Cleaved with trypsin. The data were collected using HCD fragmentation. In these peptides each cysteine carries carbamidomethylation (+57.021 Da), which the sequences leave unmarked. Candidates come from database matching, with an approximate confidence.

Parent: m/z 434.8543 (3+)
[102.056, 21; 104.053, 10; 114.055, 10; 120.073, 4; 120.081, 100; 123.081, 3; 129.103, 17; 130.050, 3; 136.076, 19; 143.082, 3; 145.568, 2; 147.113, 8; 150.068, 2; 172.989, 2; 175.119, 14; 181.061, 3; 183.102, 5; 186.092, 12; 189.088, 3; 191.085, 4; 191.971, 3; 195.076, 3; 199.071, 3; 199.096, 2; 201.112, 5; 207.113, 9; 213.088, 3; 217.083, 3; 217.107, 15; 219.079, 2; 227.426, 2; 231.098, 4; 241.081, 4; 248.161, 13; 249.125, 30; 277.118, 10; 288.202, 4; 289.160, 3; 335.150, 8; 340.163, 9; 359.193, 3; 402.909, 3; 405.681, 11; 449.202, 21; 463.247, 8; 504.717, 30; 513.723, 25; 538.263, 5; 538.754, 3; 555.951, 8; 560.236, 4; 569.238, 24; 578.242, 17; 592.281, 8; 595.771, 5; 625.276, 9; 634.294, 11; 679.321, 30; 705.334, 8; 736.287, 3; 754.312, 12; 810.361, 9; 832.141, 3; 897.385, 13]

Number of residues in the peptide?
Residue count: 10.

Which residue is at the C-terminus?
Arginine (R).

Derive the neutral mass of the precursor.
Neutral mass = 3 × (m/z − 1.00728) = 1301.541 Da.

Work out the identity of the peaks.
immonium F	120.081
y8-H2O^2	504.717
a2	249.125
y5	679.321
y8^2	513.723
y9-H2O^2	569.238
immonium E	102.056
y7^2	449.202
y9^2	578.242
y1	175.119
y7	897.385
y6^2	405.681
immonium M	104.053
b2	277.118
y5^2	340.163
y6	810.361
y2	335.150
y3	463.247
y4	592.281
internal-SM-CO	191.085
internal-ES	217.083
internal-ES-H2O	199.071
internal-ES-CO	189.088
internal-SM	219.079

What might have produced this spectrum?
FEESMSEKCR
Reliability: firm, 99%